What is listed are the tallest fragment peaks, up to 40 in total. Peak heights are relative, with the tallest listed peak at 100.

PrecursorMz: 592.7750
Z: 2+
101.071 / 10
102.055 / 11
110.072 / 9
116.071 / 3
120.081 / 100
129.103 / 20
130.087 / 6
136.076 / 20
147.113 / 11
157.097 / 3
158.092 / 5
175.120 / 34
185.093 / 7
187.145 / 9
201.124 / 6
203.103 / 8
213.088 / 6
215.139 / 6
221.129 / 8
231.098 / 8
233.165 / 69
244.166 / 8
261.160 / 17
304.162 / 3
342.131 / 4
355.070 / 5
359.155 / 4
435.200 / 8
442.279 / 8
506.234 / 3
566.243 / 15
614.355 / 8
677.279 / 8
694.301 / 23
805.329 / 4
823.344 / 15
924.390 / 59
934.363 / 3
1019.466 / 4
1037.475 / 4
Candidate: FLTEQMMER - 0.99
Modified residues: none | Calculated monoisotopic mass: 1183.5366 Da | Mass error: -0.9 ppm | Intensity explained: 76% | Bonds covered: 8 of 8 | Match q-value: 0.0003 | Protein match: Cohesin subunit SA-1 (STAG1, Q8WVM7) | Residues: 1029-1037 | Protein's organism: Homo sapiens | Observed mass: 1183.535 Da | Residues whose order the peaks leave open: none
Annotation: immonium Q = 101.071; immonium E = 102.055; immonium F = 120.081; y1-NH3 = 158.092; y1 = 175.120; LT-CO internal = 187.145; TE-CO internal = 203.103; TE-H2O internal = 213.088; LT internal = 215.139; TE internal = 231.098; a2 = 233.165; b2 = 261.160; y2 = 304.162; TEQ internal = 359.155; y3 = 435.200; y4 = 566.243; y5-NH3 = 677.279; y5 = 694.301; y6-H2O = 805.329; y6 = 823.344; y7 = 924.390; y8-H2O = 1019.466; y8 = 1037.475

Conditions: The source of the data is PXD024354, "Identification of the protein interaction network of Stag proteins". Material from Homo sapiens was analysed. Conditions of this sample: strain: HCT116 RAD21-mAID-mClover OsTIR1; material: chromatin-bound protein immunoprecipitate. enzyme=trypsin. Run on Q Exactive. Fragments with a clear isotope pattern were recalculated as singly charged ions.